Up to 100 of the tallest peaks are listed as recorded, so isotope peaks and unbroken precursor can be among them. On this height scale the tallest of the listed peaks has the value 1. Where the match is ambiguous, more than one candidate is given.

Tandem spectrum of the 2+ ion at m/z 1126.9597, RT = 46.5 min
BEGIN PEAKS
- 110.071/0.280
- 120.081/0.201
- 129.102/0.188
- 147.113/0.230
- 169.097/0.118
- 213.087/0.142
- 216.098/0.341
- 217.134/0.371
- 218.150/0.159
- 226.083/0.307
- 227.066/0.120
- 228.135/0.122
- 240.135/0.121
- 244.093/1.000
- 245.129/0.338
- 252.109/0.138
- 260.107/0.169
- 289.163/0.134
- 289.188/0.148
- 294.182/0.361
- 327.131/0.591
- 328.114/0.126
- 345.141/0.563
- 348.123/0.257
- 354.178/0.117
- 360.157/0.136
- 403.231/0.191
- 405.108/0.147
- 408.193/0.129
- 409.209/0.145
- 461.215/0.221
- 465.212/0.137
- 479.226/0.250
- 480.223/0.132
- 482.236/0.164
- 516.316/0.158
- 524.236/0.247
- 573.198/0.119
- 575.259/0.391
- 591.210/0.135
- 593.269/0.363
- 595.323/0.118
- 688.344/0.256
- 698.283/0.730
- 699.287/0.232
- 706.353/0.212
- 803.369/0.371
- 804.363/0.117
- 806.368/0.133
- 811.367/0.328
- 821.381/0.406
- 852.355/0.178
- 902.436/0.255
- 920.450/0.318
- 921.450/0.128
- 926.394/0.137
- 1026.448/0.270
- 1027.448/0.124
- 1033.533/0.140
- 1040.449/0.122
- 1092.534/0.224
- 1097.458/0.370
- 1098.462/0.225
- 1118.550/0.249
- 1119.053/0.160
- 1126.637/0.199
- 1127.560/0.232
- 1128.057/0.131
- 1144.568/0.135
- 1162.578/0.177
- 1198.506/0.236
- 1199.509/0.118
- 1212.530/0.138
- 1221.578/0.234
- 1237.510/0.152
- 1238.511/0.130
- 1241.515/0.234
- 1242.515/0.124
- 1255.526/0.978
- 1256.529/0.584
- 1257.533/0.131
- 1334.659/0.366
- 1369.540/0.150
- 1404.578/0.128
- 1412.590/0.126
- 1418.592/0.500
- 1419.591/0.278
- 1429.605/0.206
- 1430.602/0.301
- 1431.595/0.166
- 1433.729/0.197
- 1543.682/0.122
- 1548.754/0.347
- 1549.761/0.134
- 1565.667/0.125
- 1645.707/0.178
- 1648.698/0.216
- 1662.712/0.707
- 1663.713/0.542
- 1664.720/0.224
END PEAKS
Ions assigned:
m/z 120.08: F immonium
m/z 129.10: y1-H2O
m/z 147.11: y1
m/z 213.09: int(DP)
m/z 216.10: a2
m/z 217.13: int(PF-CO)
m/z 226.08: b2-H2O
m/z 227.07: b2-NH3
m/z 244.09: b2
m/z 245.13: int(PF)
m/z 294.18: y2
m/z 327.13: b3-H2O
m/z 328.11: b3-NH3
m/z 345.14: b3
m/z 348.12: int(TMD)
m/z 360.16: int(DPF)
m/z 405.11: int(C(pam)DD)
m/z 408.19: int(PFY)
m/z 409.21: y3
m/z 465.21: int(PFYG)
m/z 524.24: y4
m/z 573.20: b5-H2O
m/z 591.21: b5
m/z 698.28: y5
m/z 699.29: y5 iso1
m/z 811.37: y6
m/z 926.39: y7
m/z 1097.46: y9
m/z 1098.46: y9 iso1
m/z 1198.51: y10
m/z 1199.51: y10 iso1
m/z 1237.51: y11-H2O
m/z 1238.51: y11-H2O iso1
m/z 1255.53: y11
m/z 1256.53: y11 iso1
m/z 1257.53: y11 iso2
m/z 1418.59: y12
m/z 1419.59: y12 iso1
m/z 1565.67: y13
m/z 1662.71: y14
m/z 1663.71: y14 iso1
m/z 1664.72: y14 iso2
Candidates, best first: {"NETMDPFYGTGNDIC(pam)DDFK": "strong"}
PTMs: propionamide on C15
Elemental formula: C96H137N23O36S2
Error: +0.5 ppm
Cleavages seen: 15 of 18
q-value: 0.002
Order not shown by the fragments: N1-E2, M4-D5, G11-N12

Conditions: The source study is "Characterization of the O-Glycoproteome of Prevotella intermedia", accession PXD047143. Sample origin: Prevotella intermedia ATCC 25611 = DSM 20706. Cleaved with trypsin. Measured on Orbitrap Fusion Lumos.